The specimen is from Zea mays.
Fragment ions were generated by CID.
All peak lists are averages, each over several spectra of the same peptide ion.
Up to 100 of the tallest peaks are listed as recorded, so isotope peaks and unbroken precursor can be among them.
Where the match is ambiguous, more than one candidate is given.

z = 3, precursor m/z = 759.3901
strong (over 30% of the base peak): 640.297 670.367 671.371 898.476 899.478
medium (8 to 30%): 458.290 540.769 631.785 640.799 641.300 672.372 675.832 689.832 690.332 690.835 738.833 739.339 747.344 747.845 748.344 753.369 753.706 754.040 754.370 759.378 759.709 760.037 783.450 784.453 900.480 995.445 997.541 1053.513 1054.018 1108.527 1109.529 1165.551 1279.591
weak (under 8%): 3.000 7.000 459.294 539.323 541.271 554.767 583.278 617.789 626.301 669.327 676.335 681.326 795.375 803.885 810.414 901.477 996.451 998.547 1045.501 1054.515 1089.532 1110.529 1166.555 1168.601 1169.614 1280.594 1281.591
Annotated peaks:
mz,ion
458.29,y4
459.29,y4+i
554.77,b11²⁺
583.28,b12²⁺
631.79,b13-NH3²⁺
640.30,b13²⁺
640.80,b13²⁺+i
641.30,b13²⁺+2i
669.33,b6
670.37,y6
671.37,y6+i
672.37,y6+2i
689.83,b14²⁺
690.33,b14²⁺+i
690.84,b14²⁺+2i
738.83,b15-NH3²⁺
739.34,b15-NH3²⁺+i
747.34,b15²⁺
747.85,b15²⁺+i
748.34,b15²⁺+2i
753.37,parent-H2O³⁺
753.71,parent-H2O³⁺+i
754.04,parent-H2O³⁺+2i
754.37,parent-H2O³⁺+3i
759.38,parent³⁺
759.71,parent³⁺+i
760.04,parent³⁺+2i
783.45,y7
784.45,y7+i
795.38,b16-NH3²⁺
803.89,b16²⁺
898.48,y8
899.48,y8+i
900.48,y8+2i
901.48,y8+3i
995.45,b10
996.45,b10+i
997.54,y9
998.55,y9+i
1053.51,y20²⁺
1054.02,y20²⁺+i
1054.52,y20²⁺+2i
1108.53,b11
1109.53,b11+i
1110.53,b11+2i
1165.55,b12
1166.56,b12+i
1168.60,y11
1169.61,y11+i
1279.59,b13
1280.59,b13+i
1281.59,b13+2i
Ranked matches:
#1 VADFVHGPDGLGNVDLPDPTIK [probable, 90%]
Elemental formula: C102H158N26O33; Share of listed intensity explained: 91%; Residues the ladder does not order: V1-A2, D3-H6, G7-G10, P17-D18, P19-K22